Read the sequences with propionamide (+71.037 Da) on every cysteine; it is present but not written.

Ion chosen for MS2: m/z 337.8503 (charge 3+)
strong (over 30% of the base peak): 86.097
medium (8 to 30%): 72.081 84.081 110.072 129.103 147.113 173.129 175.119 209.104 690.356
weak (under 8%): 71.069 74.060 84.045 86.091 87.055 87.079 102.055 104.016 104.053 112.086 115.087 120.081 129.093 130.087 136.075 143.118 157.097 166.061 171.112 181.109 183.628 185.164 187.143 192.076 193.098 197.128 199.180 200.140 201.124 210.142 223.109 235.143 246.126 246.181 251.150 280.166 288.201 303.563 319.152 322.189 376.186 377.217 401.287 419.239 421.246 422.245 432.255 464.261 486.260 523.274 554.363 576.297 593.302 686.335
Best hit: IAHPEAAFR
Certainty: 0.98
Alternative assignments: none
Calculated monoisotopic mass: 1010.5298 Da | Explained intensity: 41% | Bonds covered: 5 of 8 | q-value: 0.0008 | Taxon: Bos taurus | Order not shown by the fragments: I1-H3
Assigned peaks: 86.10 (imm. L/I), 690.36 (b7), 175.12 (y1), 110.07 (imm. H), 120.08 (imm. F), 464.26 (y4), 84.05 (imm. E-H2O), 322.19 (b3), 102.06 (imm. E), 419.24 (b4), 112.09 (imm. R-NH3), 593.30 (y5)

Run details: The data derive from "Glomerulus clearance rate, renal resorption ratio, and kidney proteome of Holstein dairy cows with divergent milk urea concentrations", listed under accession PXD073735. Taxon: Bos taurus. The sample: strain: German Holstein; material: kidney cortex and medulla; medium: total mixed ration, 15% crude protein. Proteins were subjected to digestion with trypsin. Instrument for these spectra: Q Exactive HF.